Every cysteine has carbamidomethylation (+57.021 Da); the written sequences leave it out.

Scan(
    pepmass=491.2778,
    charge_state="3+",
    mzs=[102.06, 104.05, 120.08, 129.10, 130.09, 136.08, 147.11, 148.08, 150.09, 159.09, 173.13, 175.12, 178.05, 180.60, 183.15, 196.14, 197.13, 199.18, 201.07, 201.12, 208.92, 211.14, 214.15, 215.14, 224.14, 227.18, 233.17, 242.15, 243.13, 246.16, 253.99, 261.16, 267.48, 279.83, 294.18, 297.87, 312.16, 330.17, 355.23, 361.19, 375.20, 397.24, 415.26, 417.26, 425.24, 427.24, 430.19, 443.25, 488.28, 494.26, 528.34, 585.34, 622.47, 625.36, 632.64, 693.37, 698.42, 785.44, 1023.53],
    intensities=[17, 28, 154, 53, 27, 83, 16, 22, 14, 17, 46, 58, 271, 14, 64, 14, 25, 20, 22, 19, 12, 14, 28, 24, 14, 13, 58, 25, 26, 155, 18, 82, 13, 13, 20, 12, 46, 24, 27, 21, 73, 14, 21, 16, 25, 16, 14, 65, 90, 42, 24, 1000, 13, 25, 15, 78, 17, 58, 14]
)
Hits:
  IESILMSLPLEAR	firm, 99%
PTMs: none; Molecular formula: C65H114N16O20S; Error: -0.0 ppm; Share of listed intensity explained: 58%; Cleavages seen: 10 of 12; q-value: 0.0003; From protein: coproporphyrinogen oxidase (NEMVEDRAFT_v1g229388, A7S4S5); Position in protein: 281-293
Ions assigned: y5 = 585.34, y2 = 246.16, y4 = 488.28, y3 = 375.20, b4 = 443.25, int. LP-CO = 183.15, y7 = 785.44, y1 = 175.12, int. SI-CO = 173.13, b3-H2O = 312.16, immonium M = 104.05, b2 = 243.13, b4-H2O = 425.24, b3 = 330.17, a2 = 215.14, int. IL-CO = 199.18, int. SI = 201.12, y6 = 698.42, immonium E = 102.06, int. LP = 211.14, int. IL = 227.18

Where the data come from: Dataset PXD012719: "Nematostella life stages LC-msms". The sample comes from Nematostella vectensis. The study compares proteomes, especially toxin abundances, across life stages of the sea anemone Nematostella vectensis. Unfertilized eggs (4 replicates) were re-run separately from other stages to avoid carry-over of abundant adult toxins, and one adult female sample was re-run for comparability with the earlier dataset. Proteins were proteolysed with trypsin. MS used: Q Exactive. Peaks come from MaxQuant's processed lists, in which most multiply charged fragments are given as 1+.